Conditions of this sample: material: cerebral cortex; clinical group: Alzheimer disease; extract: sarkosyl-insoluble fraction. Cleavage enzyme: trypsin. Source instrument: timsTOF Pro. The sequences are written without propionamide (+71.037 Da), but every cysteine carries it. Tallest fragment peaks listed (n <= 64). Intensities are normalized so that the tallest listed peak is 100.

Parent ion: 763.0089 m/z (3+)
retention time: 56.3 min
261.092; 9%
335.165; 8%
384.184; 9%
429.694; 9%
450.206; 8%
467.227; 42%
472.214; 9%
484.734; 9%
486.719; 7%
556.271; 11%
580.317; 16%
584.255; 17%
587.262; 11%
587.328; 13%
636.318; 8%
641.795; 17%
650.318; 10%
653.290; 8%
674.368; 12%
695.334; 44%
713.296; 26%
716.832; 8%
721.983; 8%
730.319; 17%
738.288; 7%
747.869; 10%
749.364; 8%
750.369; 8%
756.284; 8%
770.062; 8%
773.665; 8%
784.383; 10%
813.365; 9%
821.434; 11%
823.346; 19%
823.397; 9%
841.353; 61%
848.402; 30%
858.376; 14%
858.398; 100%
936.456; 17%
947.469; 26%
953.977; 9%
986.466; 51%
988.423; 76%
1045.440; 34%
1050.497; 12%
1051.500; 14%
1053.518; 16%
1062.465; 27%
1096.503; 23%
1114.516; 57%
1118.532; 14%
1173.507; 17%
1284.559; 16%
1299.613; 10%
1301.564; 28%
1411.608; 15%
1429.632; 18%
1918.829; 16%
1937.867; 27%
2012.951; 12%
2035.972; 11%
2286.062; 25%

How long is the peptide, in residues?
The peptide is 18 residues long.

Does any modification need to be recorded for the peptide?
No, there is none to report.

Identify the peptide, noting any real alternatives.
  TVHDMEQFGQQQYDIYER (0.99)

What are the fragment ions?
internal ME (261.092); y3-NH3 (450.206); y3 (467.227); y7-H2O(2+) (484.734); y4 (580.317); b5 (584.255); b10(2+) (587.262); y10-NH3(2+) (641.795); y10(2+) (650.318); y5 (695.334); b6 (713.296); a7 (813.365); b7-H2O (823.346); b7 (841.353); y6 (858.398); y7 (986.466); b8 (988.423); b9 (1045.440); y8-H2O (1096.503); y8 (1114.516); b10 (1173.507); b11-NH3 (1284.559); y10 (1299.613); b11 (1301.564); b12-H2O (1411.608); b12 (1429.632)

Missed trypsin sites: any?
No.

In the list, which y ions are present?
y3, y4, y5, y6, y7, y8 and y10.